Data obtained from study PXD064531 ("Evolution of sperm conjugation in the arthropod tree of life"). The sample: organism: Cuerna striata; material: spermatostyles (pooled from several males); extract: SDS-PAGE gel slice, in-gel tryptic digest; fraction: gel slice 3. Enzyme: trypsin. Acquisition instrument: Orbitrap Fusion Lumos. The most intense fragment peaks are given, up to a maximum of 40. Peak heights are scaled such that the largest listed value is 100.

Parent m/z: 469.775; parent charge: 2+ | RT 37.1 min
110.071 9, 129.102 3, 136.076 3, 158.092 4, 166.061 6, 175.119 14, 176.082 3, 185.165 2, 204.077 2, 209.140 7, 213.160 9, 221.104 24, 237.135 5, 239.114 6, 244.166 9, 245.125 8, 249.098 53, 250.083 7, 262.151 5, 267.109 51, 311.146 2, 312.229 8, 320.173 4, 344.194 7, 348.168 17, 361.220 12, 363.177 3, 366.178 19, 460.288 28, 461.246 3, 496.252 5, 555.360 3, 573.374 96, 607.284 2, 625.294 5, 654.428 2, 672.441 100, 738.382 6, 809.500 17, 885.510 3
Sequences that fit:
#1 EHVLVVSR | 99%
Modified residues: none
Elemental formula: C41H71N13O12
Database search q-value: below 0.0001
Observed mass: 937.535 Da
Fragment ions: 110.071 imm(H), 158.092 y1-NH3, 175.119 y1, 185.165 int VL-CO, 209.140 int HV-CO, 213.160 int VL, 237.135 int HV, 239.114 a2, 245.125 y2-NH3, 249.098 b2-H2O, 262.151 y2, 267.109 b2, 312.229 int VLV, 344.194 y3-NH3, 348.168 b3-H2O, 361.220 y3, 366.178 b3, 460.288 y4, 461.246 b4-H2O, 555.360 y5-H2O, 573.374 y5, 654.428 y6-H2O, 672.441 y6, 809.500 y7